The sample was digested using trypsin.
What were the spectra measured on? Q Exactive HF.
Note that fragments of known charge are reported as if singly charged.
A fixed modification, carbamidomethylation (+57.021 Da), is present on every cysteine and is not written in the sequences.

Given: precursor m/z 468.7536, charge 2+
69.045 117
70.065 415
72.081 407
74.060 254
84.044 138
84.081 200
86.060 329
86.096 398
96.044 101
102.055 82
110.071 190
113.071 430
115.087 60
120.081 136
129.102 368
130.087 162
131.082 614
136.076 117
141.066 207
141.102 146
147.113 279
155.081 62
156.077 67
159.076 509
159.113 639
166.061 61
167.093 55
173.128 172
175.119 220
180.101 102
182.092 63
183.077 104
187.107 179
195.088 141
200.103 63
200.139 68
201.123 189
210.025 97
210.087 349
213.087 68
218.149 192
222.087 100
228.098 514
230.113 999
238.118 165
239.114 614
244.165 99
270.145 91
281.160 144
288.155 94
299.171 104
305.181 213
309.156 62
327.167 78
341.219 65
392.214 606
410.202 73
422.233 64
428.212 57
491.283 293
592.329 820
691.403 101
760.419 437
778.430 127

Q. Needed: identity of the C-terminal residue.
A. Lysine (K)

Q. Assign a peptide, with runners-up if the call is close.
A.
  GTSVTVSSAK - 0.99

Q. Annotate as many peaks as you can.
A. imm V 72.08; imm T 74.06; imm K-NH3 84.08; y1-H2O 129.10; y1-NH3 130.09; a2 131.08; b2-H2O 141.07; y1 147.11; b2 159.08; internal SV-CO 159.11; internal SV 187.11; y2-H2O 200.14; y2-NH3 201.12; y2 218.15; b3-H2O 228.10; y3-NH3 288.16; y3 305.18; b4-H2O 327.17; y4 392.21; b5-H2O 428.21; y5 491.28; y6 592.33; y7 691.40; y8-H2O 760.42; y8 778.43